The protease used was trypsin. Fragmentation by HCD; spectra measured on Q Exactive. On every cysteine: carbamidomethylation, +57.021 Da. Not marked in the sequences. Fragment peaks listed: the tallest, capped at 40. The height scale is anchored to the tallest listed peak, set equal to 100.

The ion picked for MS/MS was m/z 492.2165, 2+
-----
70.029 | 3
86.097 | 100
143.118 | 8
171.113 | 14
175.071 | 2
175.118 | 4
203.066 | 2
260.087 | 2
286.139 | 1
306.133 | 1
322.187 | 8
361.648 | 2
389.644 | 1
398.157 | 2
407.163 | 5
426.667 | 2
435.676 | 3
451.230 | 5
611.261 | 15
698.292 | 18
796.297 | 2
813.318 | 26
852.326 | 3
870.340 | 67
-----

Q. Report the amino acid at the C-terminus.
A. Arginine, i.e. R.

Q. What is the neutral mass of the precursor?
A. 982.418 Da, found by subtracting 1.00728 from the m/z and multiplying the difference by 2.

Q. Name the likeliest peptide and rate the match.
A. {"LGN[Deamidated]SCEFR": "99%"}

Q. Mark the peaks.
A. {"175.12": "y1", "322.19": "y2", "451.23": "y3", "611.26": "y4", "306.13": "y4++", "698.29": "y5", "813.32": "y6", "407.16": "y6++", "870.34": "y7", "435.68": "y7++", "171.11": "b2", "286.14": "b3", "796.30": "y6-NH3", "398.16": "y6-H2O++", "852.33": "y7-H2O", "426.67": "y7-H2O++", "143.12": "a2", "175.07": "internal-N[Deamidated]S-CO", "203.07": "internal-N[Deamidated]S", "260.09": "internal-GN[Deamidated]S", "86.10": "imm(L/I)"}

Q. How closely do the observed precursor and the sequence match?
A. From the calculated m/z, 492.2162, an error of +0.6 ppm follows.

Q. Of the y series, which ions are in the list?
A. y1, y2, y3, y4, y5, y6 and y7.

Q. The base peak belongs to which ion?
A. m/z 86.097 is imm(L/I): the immonium ion of leucine or isoleucine.

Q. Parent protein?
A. Double-stranded RNA-specific adenosine deaminase (ADAR, P55265), residues 626 to 633.